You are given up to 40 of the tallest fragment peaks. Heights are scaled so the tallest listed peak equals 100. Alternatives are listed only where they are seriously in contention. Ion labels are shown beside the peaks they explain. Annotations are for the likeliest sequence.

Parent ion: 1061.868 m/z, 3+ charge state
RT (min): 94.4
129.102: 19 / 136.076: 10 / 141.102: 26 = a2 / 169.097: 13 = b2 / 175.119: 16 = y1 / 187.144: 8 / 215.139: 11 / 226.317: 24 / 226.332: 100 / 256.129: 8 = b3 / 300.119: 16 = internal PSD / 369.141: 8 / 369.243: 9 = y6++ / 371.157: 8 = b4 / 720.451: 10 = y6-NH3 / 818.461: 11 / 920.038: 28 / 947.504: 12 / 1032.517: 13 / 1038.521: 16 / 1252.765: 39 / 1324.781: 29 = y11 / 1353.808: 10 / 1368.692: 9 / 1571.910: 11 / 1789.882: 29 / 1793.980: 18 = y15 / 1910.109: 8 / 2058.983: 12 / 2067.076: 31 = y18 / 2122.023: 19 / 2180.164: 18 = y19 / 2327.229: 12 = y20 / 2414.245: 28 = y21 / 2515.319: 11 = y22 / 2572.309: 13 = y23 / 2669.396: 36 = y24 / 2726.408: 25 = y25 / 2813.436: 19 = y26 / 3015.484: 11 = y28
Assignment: APSDSGPGTSFLGSEPAWDNNLFVPLPVRR
Assignment confidence: 0.99
Matched intensity: 47%
Cleavages seen: 15 of 29
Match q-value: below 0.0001
Species: Rattus norvegicus
Precursor neutral mass: 3182.582 Da

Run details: The origin of the sample is Rattus norvegicus. Recorded for this sample: strain: Brown Norway; material: visual cortex; treatment: orchiectomy. Enzymatic digestion was performed using trypsin. The instrument was Orbitrap Exploris 480.